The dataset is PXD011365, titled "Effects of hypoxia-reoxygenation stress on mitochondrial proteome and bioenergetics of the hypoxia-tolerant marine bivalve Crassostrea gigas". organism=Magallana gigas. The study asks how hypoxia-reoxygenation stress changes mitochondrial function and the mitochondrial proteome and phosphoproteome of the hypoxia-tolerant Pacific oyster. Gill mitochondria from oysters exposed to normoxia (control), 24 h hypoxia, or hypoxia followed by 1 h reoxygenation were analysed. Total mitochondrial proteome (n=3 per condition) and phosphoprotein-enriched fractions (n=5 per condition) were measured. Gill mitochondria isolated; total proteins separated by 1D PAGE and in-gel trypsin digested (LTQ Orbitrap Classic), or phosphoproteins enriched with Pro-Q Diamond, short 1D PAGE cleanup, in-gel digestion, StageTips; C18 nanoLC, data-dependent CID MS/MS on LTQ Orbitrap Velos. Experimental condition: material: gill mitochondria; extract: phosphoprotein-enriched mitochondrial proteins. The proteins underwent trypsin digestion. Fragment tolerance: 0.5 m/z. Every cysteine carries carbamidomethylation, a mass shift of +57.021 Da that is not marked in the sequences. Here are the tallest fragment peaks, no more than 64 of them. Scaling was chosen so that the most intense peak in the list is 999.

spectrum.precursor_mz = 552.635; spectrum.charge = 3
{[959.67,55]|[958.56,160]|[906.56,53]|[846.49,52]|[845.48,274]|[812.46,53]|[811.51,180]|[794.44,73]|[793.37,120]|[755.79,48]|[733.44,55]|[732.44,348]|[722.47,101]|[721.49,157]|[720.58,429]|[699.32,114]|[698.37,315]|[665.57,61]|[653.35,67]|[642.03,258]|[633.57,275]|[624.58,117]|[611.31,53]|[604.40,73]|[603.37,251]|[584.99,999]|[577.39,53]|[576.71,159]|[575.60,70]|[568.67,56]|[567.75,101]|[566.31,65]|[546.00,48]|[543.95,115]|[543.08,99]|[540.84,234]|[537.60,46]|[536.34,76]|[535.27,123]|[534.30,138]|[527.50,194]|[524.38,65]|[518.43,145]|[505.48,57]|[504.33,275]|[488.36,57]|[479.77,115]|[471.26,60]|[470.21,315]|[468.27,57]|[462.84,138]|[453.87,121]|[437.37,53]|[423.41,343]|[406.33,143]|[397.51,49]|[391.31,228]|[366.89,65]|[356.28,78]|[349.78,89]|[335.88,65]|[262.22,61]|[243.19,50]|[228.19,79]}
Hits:
  EMLNPLIIEVIEDK - 99%
PTMs: none
Molecular formula: C74H126N16O24S
Theoretical neutral mass: 1654.8852 Da
Matched intensity: 65%
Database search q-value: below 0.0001
Order taken from the database: E1-L3, P5-L6, D13-K14
Labelled peaks: {"243.19": "b2-H2O", "262.22": "y2", "356.28": "b3-H2O", "391.31": "y3", "406.33": "b7²⁺", "423.41": "y7²⁺", "453.87": "b8-H2O²⁺", "462.84": "b8²⁺", "470.21": "b4-H2O", "479.77": "y8²⁺", "488.36": "b4", "504.33": "y4", "505.48": "y4 13C", "518.43": "b9-H2O²⁺", "527.50": "b9²⁺ or y9-H2O²⁺", "584.99": "y10²⁺", "603.37": "y5", "604.40": "y5 13C", "624.58": "b11-H2O²⁺", "633.57": "b11²⁺", "642.03": "y11²⁺", "698.37": "b6 or y12²⁺", "732.44": "y6", "733.44": "y6 13C", "811.51": "b7", "812.46": "b7 13C", "845.48": "y7", "846.49": "y7 13C", "906.56": "b8-H2O", "958.56": "y8", "959.67": "y8 13C"}